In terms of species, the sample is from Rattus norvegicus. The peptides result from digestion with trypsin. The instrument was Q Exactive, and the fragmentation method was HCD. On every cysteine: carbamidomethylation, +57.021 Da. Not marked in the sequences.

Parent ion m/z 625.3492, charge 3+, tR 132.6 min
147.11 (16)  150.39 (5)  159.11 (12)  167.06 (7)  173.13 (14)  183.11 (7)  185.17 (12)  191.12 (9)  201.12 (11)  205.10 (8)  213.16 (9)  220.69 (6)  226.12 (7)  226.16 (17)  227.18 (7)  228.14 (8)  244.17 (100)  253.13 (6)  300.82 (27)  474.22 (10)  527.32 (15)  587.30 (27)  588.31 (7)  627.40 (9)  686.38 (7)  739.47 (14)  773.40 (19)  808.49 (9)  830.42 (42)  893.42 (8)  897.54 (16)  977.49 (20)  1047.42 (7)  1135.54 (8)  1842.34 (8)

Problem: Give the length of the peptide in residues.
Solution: Length: 18 residues.

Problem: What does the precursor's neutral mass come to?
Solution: The expression (m/z − 1.00728) × 3 evaluates to 1873.026 Da.

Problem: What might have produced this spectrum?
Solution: LKADVVISAFGSVLDDPK
ID confidence: very high

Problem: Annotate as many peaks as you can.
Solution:
- 147.11: y1
- 173.13: internal IS-CO
- 183.11: internal IS-H2O
- 185.17: internal VI-CO
- 201.12: internal IS
- 213.16: internal VI
- 226.16: y2-H2O
- 244.17: y2
- 474.22: y4
- 527.32: b5
- 587.30: y5
- 686.38: y6
- 739.47: b7
- 773.40: y7
- 808.49: b8-H2O
- 830.42: y8
- 897.54: b9
- 977.49: y9
- 1135.54: y11

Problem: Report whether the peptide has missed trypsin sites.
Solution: 1 in total, after K2.

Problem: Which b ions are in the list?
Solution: b5, b7 and b9.